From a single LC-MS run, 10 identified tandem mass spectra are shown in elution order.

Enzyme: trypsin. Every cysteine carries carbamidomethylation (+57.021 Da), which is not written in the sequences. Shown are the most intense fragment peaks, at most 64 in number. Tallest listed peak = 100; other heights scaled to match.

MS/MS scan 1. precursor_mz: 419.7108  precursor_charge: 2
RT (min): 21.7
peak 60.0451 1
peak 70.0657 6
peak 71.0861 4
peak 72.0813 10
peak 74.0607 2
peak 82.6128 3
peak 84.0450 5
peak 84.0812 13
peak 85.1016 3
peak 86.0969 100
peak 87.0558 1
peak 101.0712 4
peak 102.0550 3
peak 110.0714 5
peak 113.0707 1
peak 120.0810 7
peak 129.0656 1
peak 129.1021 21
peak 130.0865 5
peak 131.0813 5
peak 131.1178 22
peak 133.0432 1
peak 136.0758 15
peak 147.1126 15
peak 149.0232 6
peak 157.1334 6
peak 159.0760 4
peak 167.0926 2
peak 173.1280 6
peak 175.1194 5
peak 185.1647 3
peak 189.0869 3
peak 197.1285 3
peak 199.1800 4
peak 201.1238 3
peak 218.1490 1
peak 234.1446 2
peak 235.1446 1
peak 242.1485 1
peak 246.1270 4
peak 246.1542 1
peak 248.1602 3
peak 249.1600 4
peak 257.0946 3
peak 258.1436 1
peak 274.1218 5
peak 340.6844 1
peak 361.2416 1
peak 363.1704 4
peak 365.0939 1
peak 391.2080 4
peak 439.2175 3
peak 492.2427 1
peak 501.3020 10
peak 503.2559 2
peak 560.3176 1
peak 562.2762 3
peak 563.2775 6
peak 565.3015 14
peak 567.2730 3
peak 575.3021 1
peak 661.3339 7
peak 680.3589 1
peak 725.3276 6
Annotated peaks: y1 = 147.1126, y2 = 248.1602, y3 = 361.2416, y5 = 565.3015, y6 = 725.3276, y6++ = 363.1704, b2 = 274.1218, y1-H2O = 129.1021, y1-NH3 = 130.0865, y5-CH4SO = 501.3020, y6-CH4SO = 661.3339, a2 = 246.1270, int CGM(ox) = 365.0939, T immonium = 74.0607, K-NH3 immonium = 84.0812, L/I immonium = 86.0969, C(cam) immonium = 133.0432
Proposed peptides: {"LCGM(ox)LTK": 0.98}

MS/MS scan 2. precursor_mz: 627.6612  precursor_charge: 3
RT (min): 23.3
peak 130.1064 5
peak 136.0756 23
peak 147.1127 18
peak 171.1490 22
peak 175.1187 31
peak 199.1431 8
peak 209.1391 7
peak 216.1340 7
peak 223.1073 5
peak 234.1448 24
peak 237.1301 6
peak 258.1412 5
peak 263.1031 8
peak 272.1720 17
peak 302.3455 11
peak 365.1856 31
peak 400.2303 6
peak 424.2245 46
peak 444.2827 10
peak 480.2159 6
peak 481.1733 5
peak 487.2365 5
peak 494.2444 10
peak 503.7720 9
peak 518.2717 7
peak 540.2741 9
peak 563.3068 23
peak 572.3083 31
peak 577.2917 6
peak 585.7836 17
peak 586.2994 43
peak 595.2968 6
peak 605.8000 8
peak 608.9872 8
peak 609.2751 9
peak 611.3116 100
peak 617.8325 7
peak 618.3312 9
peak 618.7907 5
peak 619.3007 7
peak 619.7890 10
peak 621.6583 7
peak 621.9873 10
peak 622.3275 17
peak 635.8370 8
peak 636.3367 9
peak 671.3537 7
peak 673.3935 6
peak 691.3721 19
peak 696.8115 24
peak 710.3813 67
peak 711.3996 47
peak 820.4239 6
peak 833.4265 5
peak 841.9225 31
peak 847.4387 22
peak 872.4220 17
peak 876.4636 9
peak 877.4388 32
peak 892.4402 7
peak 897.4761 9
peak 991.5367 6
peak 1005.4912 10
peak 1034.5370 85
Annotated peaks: y1 = 175.1187, y4 = 540.2741, y5 = 611.3116, y6 = 710.3813, y7 = 847.4387, y7++ = 424.2245, y10++ = 585.7836, y14++ = 841.9225, b2 = 199.1431, b8 = 897.4761, b9 = 1034.5370, b10++ = 586.2994, b11++ = 635.8370, b12++ = 671.3537, b10-H2O++ = 577.2917, a2 = 171.1490, precursor-H2O+++ = 621.6583, precursor-NH3+++ = 621.9873, Y immonium = 136.0756, precursor-NH3+++ 13C = 622.3275, b11++ 13C = 636.3367
Proposed peptides: {"VVIQRDEGHHVAYTTR": 0.99}

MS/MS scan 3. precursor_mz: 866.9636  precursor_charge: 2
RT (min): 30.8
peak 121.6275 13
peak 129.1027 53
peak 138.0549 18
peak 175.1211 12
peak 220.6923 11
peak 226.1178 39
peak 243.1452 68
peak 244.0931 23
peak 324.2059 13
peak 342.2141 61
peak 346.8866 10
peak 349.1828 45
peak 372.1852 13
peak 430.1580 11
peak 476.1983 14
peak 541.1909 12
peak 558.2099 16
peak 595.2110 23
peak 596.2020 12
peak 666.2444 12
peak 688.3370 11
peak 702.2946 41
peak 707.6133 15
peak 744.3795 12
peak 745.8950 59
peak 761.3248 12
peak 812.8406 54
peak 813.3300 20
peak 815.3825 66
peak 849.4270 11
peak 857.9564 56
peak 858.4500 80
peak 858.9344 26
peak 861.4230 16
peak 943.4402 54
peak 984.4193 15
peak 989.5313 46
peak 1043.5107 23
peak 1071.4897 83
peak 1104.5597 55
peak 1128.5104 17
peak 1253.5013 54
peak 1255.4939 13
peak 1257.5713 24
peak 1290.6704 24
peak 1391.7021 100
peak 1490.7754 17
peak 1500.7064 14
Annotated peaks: y1 = 175.1211, y3 = 349.1828, y9 = 989.5313, y10 = 1104.5597, y12 = 1290.6704, y13 = 1391.7021, y14 = 1490.7754, y14++ = 745.8950, b2 = 243.1452, b3 = 342.2141, b7 = 744.3795, b2-NH3 = 226.1178, b3-H2O = 324.2059, precursor-H2O++ = 857.9564, precursor-NH3++ = 858.4500
Proposed peptides: {"NKVTSVDKANVLDSSR": 0.90}

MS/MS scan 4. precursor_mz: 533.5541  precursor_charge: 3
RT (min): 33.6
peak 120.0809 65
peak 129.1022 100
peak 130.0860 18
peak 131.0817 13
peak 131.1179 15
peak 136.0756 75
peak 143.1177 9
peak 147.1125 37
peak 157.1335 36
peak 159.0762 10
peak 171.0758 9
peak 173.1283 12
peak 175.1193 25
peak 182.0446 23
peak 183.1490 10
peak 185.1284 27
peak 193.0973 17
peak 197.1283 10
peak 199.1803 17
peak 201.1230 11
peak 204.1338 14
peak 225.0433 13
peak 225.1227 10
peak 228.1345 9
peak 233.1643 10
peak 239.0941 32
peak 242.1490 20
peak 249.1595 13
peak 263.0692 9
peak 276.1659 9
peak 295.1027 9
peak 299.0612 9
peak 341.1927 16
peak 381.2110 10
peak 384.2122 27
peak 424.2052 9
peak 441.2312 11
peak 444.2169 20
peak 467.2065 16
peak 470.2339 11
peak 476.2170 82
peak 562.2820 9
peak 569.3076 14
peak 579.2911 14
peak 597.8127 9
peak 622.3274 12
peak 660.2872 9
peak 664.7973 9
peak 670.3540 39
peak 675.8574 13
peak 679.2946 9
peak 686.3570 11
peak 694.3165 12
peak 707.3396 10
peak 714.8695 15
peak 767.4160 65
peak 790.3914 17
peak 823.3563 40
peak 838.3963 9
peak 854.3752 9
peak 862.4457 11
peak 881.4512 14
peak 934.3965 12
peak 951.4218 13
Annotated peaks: y1 = 147.1125, y2 = 204.1338, y3 = 341.1927, y4 = 470.2339, y5 = 569.3076, y6 = 670.3540, b2 = 263.0692, y1-H2O = 129.1022, y1-NH3 = 130.0860, y11-NH3++ = 660.2872, F immonium = 120.0809
Proposed peptides: {"DM(ox)QDM(ox)EFTVEHGK": 0.99}

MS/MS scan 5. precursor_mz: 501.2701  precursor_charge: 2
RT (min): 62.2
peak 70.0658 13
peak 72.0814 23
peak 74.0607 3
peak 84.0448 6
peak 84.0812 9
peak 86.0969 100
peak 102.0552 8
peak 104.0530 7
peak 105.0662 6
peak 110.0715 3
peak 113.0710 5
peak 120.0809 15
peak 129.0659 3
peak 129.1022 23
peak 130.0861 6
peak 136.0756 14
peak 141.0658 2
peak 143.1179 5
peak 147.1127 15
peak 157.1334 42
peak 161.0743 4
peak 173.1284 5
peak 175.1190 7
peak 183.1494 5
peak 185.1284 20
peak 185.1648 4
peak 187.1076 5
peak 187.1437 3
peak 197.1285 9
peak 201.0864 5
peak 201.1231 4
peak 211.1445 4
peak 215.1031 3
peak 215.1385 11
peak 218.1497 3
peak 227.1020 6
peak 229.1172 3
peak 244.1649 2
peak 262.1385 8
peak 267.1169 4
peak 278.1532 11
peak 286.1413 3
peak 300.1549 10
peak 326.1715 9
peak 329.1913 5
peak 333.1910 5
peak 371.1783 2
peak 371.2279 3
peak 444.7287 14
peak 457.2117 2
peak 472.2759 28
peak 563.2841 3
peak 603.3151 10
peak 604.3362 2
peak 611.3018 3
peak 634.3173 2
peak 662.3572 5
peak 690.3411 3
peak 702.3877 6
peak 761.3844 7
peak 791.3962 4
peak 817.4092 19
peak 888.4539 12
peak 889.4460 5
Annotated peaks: y1 = 147.1127, y2 = 262.1385, y4 = 472.2759, y5 = 603.3151, y6 = 702.3877, y7 = 817.4092, y8 = 888.4539, y8++ = 444.7287, b2 = 185.1284, b3 = 300.1549, y1-H2O = 129.1022, y1-NH3 = 130.0861, a2 = 157.1334, int PI-CO = 183.1494, int DV-CO = 187.1076, int ID-CO = 201.1231, int PI = 211.1445, int DV = 215.1031, int ID = 229.1172, int ADV = 286.1413, int PID = 326.1715, int MPID = 457.2117, P immonium = 70.0658, V immonium = 72.0814, K-NH3 immonium = 84.0812, L/I immonium = 86.0969, M immonium = 104.0530
Proposed peptides: {"LADVMPIDK": 0.99}

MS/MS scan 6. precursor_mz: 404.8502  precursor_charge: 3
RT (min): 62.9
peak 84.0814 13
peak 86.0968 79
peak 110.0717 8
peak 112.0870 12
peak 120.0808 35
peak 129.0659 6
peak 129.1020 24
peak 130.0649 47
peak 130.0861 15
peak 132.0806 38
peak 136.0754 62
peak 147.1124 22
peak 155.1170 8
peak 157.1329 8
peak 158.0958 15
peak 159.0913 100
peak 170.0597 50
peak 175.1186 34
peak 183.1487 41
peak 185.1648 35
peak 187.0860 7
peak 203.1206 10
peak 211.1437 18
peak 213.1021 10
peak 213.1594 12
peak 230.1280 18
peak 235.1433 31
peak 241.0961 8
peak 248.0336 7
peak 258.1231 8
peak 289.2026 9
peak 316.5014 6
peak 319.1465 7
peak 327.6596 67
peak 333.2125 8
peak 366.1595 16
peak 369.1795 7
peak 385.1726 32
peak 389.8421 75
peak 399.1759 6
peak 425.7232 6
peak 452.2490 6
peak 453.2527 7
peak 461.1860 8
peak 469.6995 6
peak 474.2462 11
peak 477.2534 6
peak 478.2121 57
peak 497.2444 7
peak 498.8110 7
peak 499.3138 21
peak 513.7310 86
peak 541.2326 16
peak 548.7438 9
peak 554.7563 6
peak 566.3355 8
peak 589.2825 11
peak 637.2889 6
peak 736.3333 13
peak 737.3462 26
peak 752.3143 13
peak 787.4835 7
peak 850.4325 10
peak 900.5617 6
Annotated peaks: y1 = 175.1186, y4++ = 327.6596, y5++ = 385.1726, y6++ = 478.2121, y7++ = 513.7310, b2 = 258.1231, y3-NH3 = 477.2534, y4-NH3 = 637.2889, y4-NH3++ = 319.1465, y5-NH3 = 752.3143, y6-NH3++ = 469.6995, a2 = 230.1280, precursor-NH3+++ = 399.1759, R-NH3 immonium = 112.0870, Y immonium = 136.0754, W immonium = 159.0913
Proposed peptides: {"WAWDCYRR": 0.99}

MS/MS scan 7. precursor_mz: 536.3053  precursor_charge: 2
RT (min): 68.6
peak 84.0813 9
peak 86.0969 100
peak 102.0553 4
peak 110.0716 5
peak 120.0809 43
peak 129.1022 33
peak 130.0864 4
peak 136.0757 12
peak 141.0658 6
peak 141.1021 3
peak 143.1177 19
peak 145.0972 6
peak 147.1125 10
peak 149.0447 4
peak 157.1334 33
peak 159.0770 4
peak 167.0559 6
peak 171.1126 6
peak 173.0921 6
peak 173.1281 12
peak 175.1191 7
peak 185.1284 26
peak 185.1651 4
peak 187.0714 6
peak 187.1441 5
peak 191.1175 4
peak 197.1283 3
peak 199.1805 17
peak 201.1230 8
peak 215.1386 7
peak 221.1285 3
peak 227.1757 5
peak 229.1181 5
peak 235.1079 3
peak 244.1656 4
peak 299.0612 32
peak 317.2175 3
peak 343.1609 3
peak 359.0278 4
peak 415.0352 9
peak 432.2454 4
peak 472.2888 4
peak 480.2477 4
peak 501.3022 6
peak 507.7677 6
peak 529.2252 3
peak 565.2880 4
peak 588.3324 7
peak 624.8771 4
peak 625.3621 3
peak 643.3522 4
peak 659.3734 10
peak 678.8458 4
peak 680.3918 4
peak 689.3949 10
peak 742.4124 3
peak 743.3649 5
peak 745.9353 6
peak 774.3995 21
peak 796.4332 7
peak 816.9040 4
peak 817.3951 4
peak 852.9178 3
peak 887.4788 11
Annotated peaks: y1 = 147.1125, y3 = 317.2175, y4 = 432.2454, y6 = 588.3324, y7 = 659.3734, y8 = 774.3995, y9 = 887.4788, b2 = 185.1284, y1-H2O = 129.1022, y1-NH3 = 130.0864, a2 = 157.1334, int DAGV = 343.1609, K-NH3 immonium = 84.0813, L/I immonium = 86.0969
Proposed peptides: {"ALIDAGVDAVK": 0.99}

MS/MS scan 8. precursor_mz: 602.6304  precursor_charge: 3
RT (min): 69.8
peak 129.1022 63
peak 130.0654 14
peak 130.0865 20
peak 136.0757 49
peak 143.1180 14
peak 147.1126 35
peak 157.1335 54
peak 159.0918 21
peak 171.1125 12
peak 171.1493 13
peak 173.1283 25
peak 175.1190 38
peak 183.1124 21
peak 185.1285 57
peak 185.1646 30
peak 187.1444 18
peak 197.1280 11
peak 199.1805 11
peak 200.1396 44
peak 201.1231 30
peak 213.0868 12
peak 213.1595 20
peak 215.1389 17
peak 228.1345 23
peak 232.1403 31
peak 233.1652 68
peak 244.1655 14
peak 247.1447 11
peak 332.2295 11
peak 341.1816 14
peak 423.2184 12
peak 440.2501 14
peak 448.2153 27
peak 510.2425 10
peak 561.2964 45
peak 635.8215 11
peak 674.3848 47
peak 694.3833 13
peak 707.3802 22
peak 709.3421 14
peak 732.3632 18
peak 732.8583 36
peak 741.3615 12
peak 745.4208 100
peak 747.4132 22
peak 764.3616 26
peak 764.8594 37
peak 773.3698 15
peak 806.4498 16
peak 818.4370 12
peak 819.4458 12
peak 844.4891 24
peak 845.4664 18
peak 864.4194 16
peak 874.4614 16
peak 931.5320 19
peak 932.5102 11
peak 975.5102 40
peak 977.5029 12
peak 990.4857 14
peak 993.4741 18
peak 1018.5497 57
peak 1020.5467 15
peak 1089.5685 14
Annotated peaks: y1 = 147.1126, y3 = 332.2295, y6 = 707.3802, y7 = 806.4498, y9 = 1020.5467, y11++ = 635.8215, y12++ = 709.3421, y13++ = 773.3698, y1-H2O = 129.1022, y1-NH3 = 130.0865, y10-H2O = 1089.5685, y13-H2O++ = 764.3616, y13-NH3++ = 764.8594, a2 = 233.1652, Y immonium = 136.0757
Proposed peptides: {"FIQM(ox)YSDVVM(ox)EVGKK": 0.99}

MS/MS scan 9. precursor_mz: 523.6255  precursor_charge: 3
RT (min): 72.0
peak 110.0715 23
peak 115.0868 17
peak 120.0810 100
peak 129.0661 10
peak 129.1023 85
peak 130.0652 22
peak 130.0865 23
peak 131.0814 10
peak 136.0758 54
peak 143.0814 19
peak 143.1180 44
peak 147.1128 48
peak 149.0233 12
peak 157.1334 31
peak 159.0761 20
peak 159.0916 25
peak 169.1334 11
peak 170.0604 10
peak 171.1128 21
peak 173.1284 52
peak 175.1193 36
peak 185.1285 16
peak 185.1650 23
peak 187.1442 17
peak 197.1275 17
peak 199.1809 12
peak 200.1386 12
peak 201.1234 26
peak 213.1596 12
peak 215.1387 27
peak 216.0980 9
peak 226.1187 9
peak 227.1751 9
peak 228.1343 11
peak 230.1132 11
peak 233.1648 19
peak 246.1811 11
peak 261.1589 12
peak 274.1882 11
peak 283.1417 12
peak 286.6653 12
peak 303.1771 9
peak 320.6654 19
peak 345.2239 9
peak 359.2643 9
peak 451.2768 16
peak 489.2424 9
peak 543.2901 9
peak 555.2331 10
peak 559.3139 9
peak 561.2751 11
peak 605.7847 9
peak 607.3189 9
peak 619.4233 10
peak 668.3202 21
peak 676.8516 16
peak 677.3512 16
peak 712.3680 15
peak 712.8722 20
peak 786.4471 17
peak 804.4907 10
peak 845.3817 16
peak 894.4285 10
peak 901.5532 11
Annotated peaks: y1 = 147.1128, y2 = 246.1811, y3 = 359.2643, y5 = 619.4233, y7 = 804.4907, y8 = 901.5532, y8++ = 451.2768, b2 = 171.1128, b5 = 555.2331, b6 = 668.3202, y1-H2O = 129.1023, y1-NH3 = 130.0865, a2 = 143.1180, int PGQ = 283.1417, int PGQFI = 543.2901, H immonium = 110.0715, F immonium = 120.0810
Proposed peptides: {"VASHCLPGQFIIVK": 0.99}

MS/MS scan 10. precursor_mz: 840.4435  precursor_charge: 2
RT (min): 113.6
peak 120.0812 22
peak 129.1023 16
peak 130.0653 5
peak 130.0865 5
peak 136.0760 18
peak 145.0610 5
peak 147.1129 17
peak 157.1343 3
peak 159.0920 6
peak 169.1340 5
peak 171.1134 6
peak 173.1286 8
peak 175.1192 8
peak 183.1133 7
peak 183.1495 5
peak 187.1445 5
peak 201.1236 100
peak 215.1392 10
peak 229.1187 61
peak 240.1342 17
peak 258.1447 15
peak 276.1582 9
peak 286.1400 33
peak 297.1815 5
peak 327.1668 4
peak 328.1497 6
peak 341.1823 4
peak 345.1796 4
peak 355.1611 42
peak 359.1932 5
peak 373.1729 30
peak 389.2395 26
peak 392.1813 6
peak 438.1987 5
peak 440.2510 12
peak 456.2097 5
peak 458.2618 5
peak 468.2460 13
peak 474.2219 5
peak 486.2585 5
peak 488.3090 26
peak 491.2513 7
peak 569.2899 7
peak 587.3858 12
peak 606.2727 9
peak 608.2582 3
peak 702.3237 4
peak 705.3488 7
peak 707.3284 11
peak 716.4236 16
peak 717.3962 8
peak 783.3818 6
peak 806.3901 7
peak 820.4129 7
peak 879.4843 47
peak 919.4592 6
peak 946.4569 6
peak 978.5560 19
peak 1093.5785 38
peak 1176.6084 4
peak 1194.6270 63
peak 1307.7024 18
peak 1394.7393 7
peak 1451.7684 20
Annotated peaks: y1 = 147.1129, y2 = 276.1582, y3 = 389.2395, y4 = 488.3090, y5 = 587.3858, y6 = 716.4236, y7 = 879.4843, y7++ = 440.2510, y8 = 978.5560, y9 = 1093.5785, y10 = 1194.6270, y11 = 1307.7024, y12 = 1394.7393, y13 = 1451.7684, b2 = 229.1187, b3 = 286.1400, b4 = 373.1729, b5 = 486.2585, b7 = 702.3237, y1-H2O = 129.1023, y1-NH3 = 130.0865, y10-H2O = 1176.6084, b4-H2O = 355.1611, b5-H2O = 468.2460, b6-H2O = 569.2899, b8-H2O = 783.3818, b9-H2O = 946.4569, a2 = 201.1236, a3 = 258.1447, a4 = 345.1796, a5 = 458.2618, int GS = 145.0610, int LG = 171.1134, int LT-CO = 187.1445, int LT = 215.1392, int GSLT = 359.1932, int VYE = 392.1813, int VYEV = 491.2513, Y immonium = 136.0760
Proposed peptides: {"DLGSLTDVYEVVLEK": 0.99}